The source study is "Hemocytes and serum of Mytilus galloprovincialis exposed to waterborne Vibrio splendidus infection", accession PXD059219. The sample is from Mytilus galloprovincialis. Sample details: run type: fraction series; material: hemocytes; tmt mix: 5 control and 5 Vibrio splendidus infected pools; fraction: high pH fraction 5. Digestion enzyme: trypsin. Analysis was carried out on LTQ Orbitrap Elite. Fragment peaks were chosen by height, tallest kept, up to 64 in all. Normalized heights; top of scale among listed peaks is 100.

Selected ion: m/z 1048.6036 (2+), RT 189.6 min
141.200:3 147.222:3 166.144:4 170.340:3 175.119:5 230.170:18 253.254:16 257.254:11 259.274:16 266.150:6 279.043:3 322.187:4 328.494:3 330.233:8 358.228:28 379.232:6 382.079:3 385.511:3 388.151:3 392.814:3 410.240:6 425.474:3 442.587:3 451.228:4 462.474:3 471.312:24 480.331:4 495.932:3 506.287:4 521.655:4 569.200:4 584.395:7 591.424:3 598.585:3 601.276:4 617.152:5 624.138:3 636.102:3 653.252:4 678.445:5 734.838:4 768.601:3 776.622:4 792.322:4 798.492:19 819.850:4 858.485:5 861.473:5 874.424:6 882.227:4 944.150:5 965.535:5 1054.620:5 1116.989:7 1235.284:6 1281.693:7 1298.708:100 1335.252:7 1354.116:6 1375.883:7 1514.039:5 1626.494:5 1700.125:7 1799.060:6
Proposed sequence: [+229.1629]-QLIVDPPAIQIVEEFR [probable, 90%]
Mods: a TMT 6/10/11-plex tag on the N-terminus
Chemical formula: C94[13C]4H159N22[15N]O27
Share of listed intensity explained: 51%
Organism: Mytilus galloprovincialis
Precursor neutral mass: 2095.193 Da
Order taken from the database: V4-D5, P6-E13
Fragment assignments:
141.200 3 ?
147.222 3 ?
166.144 4 ?
170.340 3 ?
175.119 5 y1+
230.170 18 tag ion
253.254 16 ?
257.254 11 ?
259.274 16 ?
266.150 6 PPA internal
279.043 3 ?
322.187 4 y2+
328.494 3 ?
330.233 8 a1+
358.228 28 b1+
379.232 6 PPAI internal
382.079 3 ?
385.511 3 ?
388.151 3 ?
392.814 3 ?
410.240 6 PAIQ internal
425.474 3 ?
442.587 3 ?
451.228 4 y3+
462.474 3 ?
471.312 24 b2+
480.331 4 ?
495.932 3 ?
506.287 4 ?
521.655 4 ?
569.200 4 ?
584.395 7 b3+
591.424 3 ?
598.585 3 ?
601.276 4 ?
617.152 5 ?
624.138 3 ?
636.102 3 ?
653.252 4 ?
678.445 5 ?
734.838 4 ?
768.601 3 ?
776.622 4 ?
792.322 4 ?
798.492 19 b5+
819.850 4 ?
858.485 5 ?
861.473 5 y15-NH3++
874.424 6 ?
882.227 4 ?
944.150 5 ?
965.535 5 ?
1054.620 5 ?
1116.989 7 ?
1235.284 6 ?
1281.693 7 y11-NH3+
1298.708 100 y11+
1335.252 7 ?
1354.116 6 ?
1375.883 7 ?
1514.039 5 ?
1626.494 5 ?
1700.125 7 ?
1799.060 6 ?